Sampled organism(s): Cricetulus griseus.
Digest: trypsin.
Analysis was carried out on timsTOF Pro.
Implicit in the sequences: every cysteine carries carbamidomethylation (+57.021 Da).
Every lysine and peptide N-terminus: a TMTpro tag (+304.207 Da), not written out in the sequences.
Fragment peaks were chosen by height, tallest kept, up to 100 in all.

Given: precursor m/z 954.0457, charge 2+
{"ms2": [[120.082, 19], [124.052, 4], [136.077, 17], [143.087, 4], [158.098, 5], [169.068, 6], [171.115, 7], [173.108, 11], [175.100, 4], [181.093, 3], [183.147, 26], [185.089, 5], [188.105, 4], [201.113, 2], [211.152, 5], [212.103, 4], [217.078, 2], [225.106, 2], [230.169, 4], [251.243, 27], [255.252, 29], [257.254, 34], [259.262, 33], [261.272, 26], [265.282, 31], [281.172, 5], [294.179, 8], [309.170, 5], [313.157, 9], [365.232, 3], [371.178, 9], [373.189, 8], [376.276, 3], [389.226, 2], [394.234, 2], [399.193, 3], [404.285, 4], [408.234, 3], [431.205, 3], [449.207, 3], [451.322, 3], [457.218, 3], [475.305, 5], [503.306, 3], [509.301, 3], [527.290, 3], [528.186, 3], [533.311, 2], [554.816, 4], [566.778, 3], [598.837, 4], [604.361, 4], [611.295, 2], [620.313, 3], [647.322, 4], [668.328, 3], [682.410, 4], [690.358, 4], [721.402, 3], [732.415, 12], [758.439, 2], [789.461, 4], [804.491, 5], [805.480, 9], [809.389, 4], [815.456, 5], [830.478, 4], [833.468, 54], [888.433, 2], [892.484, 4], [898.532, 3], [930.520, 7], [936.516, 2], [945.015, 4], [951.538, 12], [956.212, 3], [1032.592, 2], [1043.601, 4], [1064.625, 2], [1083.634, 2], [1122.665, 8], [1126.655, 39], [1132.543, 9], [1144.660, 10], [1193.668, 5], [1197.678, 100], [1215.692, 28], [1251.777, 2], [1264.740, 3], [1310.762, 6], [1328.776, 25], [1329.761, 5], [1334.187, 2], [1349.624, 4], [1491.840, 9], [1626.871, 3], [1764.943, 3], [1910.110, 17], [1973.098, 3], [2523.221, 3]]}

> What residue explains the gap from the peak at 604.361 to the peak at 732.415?
The spacing comes out at 128.054. That corresponds to glutamine (Q), residue mass 128.059.

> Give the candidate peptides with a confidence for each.
VAEQTPLTALYVANL
Confidence: high

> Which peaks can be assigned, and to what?
m/z 404.285: b1
m/z 604.361: b3
m/z 732.415: b4
m/z 833.468: b5
m/z 930.520: b6
m/z 1043.601: b7
m/z 1144.660: b8
m/z 1215.692: b9
m/z 1328.776: b10
m/z 1491.840: b11
m/z 815.456: b5-18
m/z 1126.655: b8-18
m/z 1197.678: b9-18
m/z 1310.762: b10-18
m/z 136.077: immonium Y